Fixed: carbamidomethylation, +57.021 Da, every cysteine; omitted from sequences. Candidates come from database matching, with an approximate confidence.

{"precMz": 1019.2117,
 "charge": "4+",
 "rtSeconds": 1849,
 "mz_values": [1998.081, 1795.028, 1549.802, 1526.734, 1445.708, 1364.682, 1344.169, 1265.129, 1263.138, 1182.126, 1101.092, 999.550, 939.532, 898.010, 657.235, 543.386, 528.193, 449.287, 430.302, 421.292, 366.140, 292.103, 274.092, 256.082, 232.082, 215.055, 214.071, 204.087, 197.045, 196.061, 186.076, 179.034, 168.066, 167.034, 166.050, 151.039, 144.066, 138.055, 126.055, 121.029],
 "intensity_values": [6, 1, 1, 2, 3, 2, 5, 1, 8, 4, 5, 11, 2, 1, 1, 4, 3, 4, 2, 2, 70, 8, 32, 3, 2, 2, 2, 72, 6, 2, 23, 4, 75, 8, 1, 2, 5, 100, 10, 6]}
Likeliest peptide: VVLHPN(+2278.81)YSQVDIGLIK (90%)
Modifications: an N-glycan of composition HexNAc5Hex6NeuAc1 on N6; Formula: C170H277N27O86; Theoretical neutral mass: 4072.8132 Da; Intensity explained: 88%; Bonds covered: 3 of 15; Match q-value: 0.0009; Protein: Haptoglobin (HP, P00738); Species: Homo sapiens; Measured neutral mass: 4072.818 Da; Residues the ladder does not order: V1-H4, P5-D11, G13-K16
Peak assignments: HexNAc fragment oxonium at 138.06 | HexNAc-2H2O oxonium at 168.07 | HexNAc oxonium at 204.09 | HexHexNAc oxonium at 366.14 | NeuAc-H2O oxonium at 274.09 | HexNAc-H2O oxonium at 186.08 | Y1++ at 999.55 | Y4++ at 1263.14 | NeuAc oxonium at 292.10 | Y1+ at 1998.08 | Y2++ at 1101.09 | Y5++ at 1344.17 | HexNAc fragment oxonium at 144.07 | y5+ at 543.39 | Y3++ at 1182.13 | b4+ at 449.29 | Hex2HexNAc oxonium at 528.19 | y4+ at 430.30 | a4+ at 421.29 | HexHexNAcNeuAc oxonium at 657.24 | Y0+ at 1795.03 | Y0++ at 898.01

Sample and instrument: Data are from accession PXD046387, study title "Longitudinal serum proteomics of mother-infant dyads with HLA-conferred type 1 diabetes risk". Sample origin: Homo sapiens. Serum proteomes were profiled longitudinally in mother-infant dyads with HLA-conferred type 1 diabetes susceptibility, where infants were weaned to extensively hydrolyzed or regular infant formula. Maternal samples were taken in pregnancy, at delivery and postpartum, and infant samples from cord blood onward, to study feeding effects, dyad correlations and perinatal and age-related changes. Sample details: material: serum; clinical group: HLA-conferred type 1 diabetes risk; time: time of delivery. Digestion: trypsin. Peptides were fragmented with HCD and the spectra were recorded on Q Exactive HF.